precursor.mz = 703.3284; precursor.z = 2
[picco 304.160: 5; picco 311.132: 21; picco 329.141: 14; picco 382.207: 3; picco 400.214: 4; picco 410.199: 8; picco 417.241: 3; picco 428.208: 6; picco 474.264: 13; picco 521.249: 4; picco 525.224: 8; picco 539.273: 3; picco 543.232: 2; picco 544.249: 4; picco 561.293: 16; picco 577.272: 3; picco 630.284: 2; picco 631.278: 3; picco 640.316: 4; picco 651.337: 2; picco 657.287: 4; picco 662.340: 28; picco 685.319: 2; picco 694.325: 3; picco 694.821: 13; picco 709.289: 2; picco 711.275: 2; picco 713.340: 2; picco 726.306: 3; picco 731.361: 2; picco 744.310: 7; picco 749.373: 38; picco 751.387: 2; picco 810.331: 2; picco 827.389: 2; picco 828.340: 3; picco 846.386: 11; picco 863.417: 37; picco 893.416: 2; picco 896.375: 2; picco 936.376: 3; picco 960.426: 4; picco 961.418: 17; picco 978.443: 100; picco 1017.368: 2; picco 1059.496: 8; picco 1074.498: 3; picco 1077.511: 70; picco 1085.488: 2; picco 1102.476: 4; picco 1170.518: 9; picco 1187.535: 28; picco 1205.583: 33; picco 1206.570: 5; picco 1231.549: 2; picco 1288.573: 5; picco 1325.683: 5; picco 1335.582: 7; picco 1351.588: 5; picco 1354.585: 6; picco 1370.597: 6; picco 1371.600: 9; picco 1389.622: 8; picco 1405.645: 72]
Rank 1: EAQVDNSTSGIER
Confidence in the match: confident, 99%
Other possibilities: none
Calculated mass: 1404.6481 Da; Precursor mass error: -4.2 ppm; Intensity explained: 84%; Cleavages seen: 11 of 12; From protein: Kinesin motor domain-containing protein (PDIGIT_LOCUS701, A0A9W4XDF8); Residues: 633-645; Taxon: Periconia digitata; Observed mass: 1404.642 Da; Peptide ends: one end was not made by the enzyme; Order not fixed by the main ion series: E1-A2
Assignments:
y2: 304.160
b3-H2O: 311.132
b3: 329.141
y3-NH3: 400.214
b4-H2O: 410.199
y3: 417.241
b4: 428.208
y4: 474.264
b5-H2O: 525.224
b5: 543.232
y5: 561.293
y12-NH3 2+: 630.284
b6: 657.287
y6: 662.340
prec-H2O 2+: 694.325
prec-NH3 2+: 694.821
b7-H2O: 726.306
y7-H2O: 731.361
b7: 744.310
y7: 749.373
b8-NH3: 828.340
y8-NH3: 846.386
y8: 863.417
y9-H2O: 960.426
y9-NH3: 961.418
y9: 978.443
y10-H2O: 1059.496
a11: 1074.498
y10: 1077.511
b11-NH3: 1085.488
b11: 1102.476
y11-H2O: 1187.535
y11: 1205.583
b12: 1231.549
prec: 1405.645

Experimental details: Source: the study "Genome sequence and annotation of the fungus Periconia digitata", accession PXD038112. This one is from Periconia digitata. Sample details: strain: Y3 (CNCM I-4278); material: mycelium. Proteins were subjected to digestion with trypsin. The instrument was timsTOF Pro.